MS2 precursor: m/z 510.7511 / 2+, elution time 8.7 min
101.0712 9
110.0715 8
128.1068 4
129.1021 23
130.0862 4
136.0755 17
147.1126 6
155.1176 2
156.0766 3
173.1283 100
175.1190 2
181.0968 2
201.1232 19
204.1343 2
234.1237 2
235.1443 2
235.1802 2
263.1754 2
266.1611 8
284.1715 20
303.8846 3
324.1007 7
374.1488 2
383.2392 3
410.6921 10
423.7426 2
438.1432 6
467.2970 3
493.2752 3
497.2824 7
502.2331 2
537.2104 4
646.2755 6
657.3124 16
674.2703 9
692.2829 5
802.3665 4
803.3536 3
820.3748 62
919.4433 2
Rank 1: TVYC(+57.02)NVHK (0.99)
Calculated mass: 1019.4859 Da; Precursor mass error: +1.8 ppm; Protein's organism: Homo sapiens; Measured neutral mass: 1019.488 Da; Order not shown by the fragments: none
Identified fragments:
imm(H): 110.07
y1-H2O: 129.10
y1-NH3: 130.09
imm(Y): 136.08
y1: 147.11
a2: 173.13
b2: 201.12
y2-H2O: 266.16
y2: 284.17
int(YC(+57.02)): 324.10
int(C(+57.02)NV): 374.15
y3: 383.24
y6^2: 410.69
int(YC(+57.02)N): 438.14
y4: 497.28
prec-NH3^2: 502.23
int(VYC(+57.02)N): 537.21
y5: 657.31
y6-NH3: 803.35
y6: 820.37
y7: 919.44

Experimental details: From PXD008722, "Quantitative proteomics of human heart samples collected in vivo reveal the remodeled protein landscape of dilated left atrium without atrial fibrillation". The sample derives from Homo sapiens. Sample details: material: right atrium biopsy; clinical group: mitral valve regurgitation; fraction: 10. Cleavage enzyme: trypsin. Acquisition: HCD on Q Exactive.